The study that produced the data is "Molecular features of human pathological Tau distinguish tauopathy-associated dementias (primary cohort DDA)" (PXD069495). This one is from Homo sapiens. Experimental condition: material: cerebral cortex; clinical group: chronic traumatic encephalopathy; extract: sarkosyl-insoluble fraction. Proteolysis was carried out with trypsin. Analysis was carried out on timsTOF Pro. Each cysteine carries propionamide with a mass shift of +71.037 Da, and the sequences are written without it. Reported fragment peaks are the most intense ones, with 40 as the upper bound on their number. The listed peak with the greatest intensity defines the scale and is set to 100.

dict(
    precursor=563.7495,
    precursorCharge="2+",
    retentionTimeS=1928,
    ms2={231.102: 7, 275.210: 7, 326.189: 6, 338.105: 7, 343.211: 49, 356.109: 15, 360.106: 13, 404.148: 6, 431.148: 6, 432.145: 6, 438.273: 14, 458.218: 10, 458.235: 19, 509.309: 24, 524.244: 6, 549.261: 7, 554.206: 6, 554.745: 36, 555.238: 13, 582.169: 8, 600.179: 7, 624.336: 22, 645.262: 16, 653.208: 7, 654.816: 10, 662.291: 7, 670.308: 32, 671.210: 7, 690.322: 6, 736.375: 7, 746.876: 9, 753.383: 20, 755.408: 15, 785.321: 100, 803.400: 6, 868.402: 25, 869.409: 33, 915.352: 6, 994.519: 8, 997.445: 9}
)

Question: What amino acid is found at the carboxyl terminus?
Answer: Lysine, symbol K.

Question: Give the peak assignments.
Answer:
y(2): 275.210
y(3): 438.273
y(4): 509.309
y(5): 624.336
y(6): 753.383
y(7): 868.402
y(8): 997.445
b(3)-H2O: 356.109
b(5)-H2O: 600.179
b(6)-H2O: 671.210
a(2): 231.102
parent-H2O²⁺: 554.745
parent-NH3²⁺: 555.238
internal DED: 360.106

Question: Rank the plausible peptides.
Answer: EEDEDAYKK 0.99